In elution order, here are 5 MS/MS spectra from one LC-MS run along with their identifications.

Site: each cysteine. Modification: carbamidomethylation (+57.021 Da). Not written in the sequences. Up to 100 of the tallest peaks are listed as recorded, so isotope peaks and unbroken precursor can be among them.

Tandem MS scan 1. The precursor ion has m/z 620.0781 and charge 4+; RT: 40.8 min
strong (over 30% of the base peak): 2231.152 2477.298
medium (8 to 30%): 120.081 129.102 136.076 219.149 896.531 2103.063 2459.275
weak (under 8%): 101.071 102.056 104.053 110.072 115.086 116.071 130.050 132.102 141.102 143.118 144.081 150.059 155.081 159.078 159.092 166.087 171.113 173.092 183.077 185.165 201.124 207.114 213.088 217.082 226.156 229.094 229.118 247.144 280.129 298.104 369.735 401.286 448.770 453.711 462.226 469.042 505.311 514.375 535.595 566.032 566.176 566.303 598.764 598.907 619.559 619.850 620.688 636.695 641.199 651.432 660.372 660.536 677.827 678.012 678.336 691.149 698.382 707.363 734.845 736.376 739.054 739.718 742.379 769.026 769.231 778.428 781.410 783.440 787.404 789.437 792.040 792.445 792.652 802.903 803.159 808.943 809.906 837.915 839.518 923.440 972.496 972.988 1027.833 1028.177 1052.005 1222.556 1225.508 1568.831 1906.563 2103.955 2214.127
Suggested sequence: FVKAGSRYEDSNNLGTSHLLRL (99%)
What each peak is: 102.056 immonium E; 110.072 immonium H; 120.081 immonium F; 132.102 y1; 136.076 immonium Y; 219.149 a2; 247.144 b2; 369.735 y6^2; 401.286 y3; 448.770 y8^2; 505.311 y9^2; 514.375 y4; 651.432 y5; 677.827 b12^2; 678.012 y18^3; 734.845 b13^2; 839.518 y7; 896.531 y8; 2103.063 y19; 2214.127 y20-NH3; 2231.152 y20; 2477.298 precursor

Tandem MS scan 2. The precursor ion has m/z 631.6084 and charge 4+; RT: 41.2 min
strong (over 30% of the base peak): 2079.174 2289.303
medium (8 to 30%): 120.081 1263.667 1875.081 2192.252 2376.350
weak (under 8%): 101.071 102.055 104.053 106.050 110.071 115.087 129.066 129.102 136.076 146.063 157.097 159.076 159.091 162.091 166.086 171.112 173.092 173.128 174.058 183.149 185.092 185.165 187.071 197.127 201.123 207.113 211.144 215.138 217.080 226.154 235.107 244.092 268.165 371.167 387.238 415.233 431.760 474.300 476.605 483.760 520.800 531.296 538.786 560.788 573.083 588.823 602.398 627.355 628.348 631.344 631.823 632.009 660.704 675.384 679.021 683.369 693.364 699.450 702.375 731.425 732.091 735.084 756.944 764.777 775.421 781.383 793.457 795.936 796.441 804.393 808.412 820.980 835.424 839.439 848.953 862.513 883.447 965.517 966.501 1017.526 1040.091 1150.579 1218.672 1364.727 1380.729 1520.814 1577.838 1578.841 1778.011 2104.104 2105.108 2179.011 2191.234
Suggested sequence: FSPIGFPHKRPHFLYPKSRLV (90%)
What each peak is: 110.071 immonium H; 120.081 immonium F; 136.076 immonium Y; 157.097 int(SP-CO); 171.112 int(IG); 183.149 int(PI-CO); 185.092 int(SP); 207.113 a2; 211.144 int(PI); 226.154 int(PK); 235.107 b2; 268.165 int(PIG); 415.233 int(PIGF); 431.760 y7^2; 474.300 y4; 573.083 y19^4; 602.398 y5; 627.355 precursor-NH3^4; 699.450 y6; 731.425 y18^3; 756.944 y12^2; 820.980 y13^2; 862.513 y7; 883.447 b8; 1040.091 y17^2; 1778.011 y14; 1875.081 y15; 2079.174 y17; 2192.252 y18; 2289.303 y19; 2376.350 y20

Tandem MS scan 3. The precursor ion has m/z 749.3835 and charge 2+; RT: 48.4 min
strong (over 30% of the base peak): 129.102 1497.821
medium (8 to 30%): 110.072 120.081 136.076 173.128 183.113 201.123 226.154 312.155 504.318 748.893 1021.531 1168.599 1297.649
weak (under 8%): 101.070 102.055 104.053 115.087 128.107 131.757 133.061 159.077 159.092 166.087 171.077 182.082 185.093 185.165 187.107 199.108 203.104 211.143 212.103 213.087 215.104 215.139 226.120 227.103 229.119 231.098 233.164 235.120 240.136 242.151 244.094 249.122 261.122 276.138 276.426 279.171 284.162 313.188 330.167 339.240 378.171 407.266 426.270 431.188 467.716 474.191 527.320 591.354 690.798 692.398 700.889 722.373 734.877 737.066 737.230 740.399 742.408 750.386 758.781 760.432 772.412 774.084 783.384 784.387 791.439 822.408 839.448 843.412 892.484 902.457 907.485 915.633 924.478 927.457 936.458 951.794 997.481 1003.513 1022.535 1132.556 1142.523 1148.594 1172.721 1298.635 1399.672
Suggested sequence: VTEFNSQTSPKIF (99%)
What each peak is: 101.070 immonium Q; 102.055 immonium E; 120.081 immonium F; 166.087 y1; 173.128 a2; 183.113 b2-H2O; 201.123 b2; 279.171 y2; 312.155 b3-H2O; 313.188 int(SPK); 330.167 b3; 339.240 int(PKI); 407.266 y3; 426.270 int(SPKI); 431.188 int(NSQT); 504.318 y4; 591.354 y5; 692.398 y6; 907.485 y8; 1003.513 y9-H2O; 1021.531 y9; 1022.535 y9 iso1; 1168.599 y10; 1297.649 y11

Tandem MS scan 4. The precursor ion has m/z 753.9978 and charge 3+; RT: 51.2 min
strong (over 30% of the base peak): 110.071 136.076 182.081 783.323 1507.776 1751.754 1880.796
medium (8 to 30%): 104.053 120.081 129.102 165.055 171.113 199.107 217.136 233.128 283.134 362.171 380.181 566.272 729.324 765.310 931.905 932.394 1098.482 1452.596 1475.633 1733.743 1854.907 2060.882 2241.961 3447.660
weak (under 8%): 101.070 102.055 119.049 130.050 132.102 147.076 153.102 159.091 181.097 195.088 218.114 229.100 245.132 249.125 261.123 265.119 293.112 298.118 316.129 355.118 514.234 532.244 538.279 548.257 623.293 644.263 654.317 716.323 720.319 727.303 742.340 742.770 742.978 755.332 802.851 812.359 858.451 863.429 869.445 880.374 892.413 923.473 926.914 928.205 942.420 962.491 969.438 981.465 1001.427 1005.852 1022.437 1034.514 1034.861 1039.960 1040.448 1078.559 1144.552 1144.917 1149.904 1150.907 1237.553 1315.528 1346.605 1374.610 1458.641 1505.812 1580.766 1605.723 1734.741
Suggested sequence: EWLHGCPPPYHTFEEPTY (99%)
What each peak is: 102.055 a1; 110.071 immonium H; 120.081 immonium F; 136.076 immonium Y; 159.091 immonium W; 171.113 int(PT-CO); 181.097 int(PT-H2O); 182.081 y1; 195.088 int(HG); 199.107 int(PT); 233.128 int(PY-CO); 249.125 int(TF); 261.123 int(PY); 265.119 y2-H2O; 283.134 y2; 298.118 b2-H2O; 316.129 b2; 355.118 int(HGC); 362.171 y3-H2O; 380.181 y3; 538.279 a4; 548.257 b4-H2O; 566.272 b4; 623.293 b5; 729.324 b12-H2O^2; 755.332 a6; 765.310 b6-H2O; 783.323 b6; 802.851 b13-H2O^2; 880.374 b7; 931.905 b15-H2O^2; 1039.960 b17^2; 1237.553 b10; 1346.605 a11; 1374.610 b11; 1475.633 b12; 1733.743 b14-H2O; 1734.741 b14-H2O iso1; 1751.754 b14; 1880.796 b15; 2060.882 b17-H2O

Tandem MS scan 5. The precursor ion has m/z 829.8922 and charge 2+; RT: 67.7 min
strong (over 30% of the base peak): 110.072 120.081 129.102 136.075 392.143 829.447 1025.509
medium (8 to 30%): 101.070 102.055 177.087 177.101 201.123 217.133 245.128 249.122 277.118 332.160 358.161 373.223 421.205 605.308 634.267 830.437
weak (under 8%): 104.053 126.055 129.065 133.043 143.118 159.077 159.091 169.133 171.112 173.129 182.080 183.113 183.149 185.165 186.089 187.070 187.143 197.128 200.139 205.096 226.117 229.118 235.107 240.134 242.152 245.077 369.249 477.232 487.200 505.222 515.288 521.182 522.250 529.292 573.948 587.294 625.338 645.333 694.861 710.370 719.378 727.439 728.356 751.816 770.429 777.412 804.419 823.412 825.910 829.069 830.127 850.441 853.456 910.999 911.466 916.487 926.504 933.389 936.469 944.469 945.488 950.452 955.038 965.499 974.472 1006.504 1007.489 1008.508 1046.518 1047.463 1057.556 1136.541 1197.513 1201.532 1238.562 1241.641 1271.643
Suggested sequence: FEDLEPFKMTPFSA (99%)
What each peak is: 102.055 immonium E; 104.053 immonium M; 120.081 immonium F; 159.077 y2-H2O; 177.087 y2; 249.122 a2; 277.118 b2; 332.160 int(PFS); 358.161 int(EDL); 373.223 int(PFK); 392.143 b3; 421.205 y4; 477.232 a4; 487.200 int(EDLE); 505.222 b4; 522.250 y5; 605.308 int(PFKMT); 634.267 b5; 1006.504 b8; 1007.489 y9-H2O; 1025.509 y9; 1136.541 y10-H2O; 1238.562 b10

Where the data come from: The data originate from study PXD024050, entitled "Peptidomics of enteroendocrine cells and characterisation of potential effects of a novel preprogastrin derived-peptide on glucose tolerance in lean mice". Taxonomy: Mus musculus. Peptidomics of mouse enteroendocrine cells (FACS-purified NeuroD1/YFP-positive cells), gastrointestinal tissue and primary intestinal culture supernatants to identify novel gut-derived peptides. Designs include regional comparison along the gut, basal versus forskolin/IBMX/glucose-stimulated secretion, and lean versus high fat diet-fed mice. Selected candidate peptides were then tested in vivo for effects on glucose tolerance. The spectra come from peptides that were not subjected to protease digestion. Acquisition was done on Q Exactive.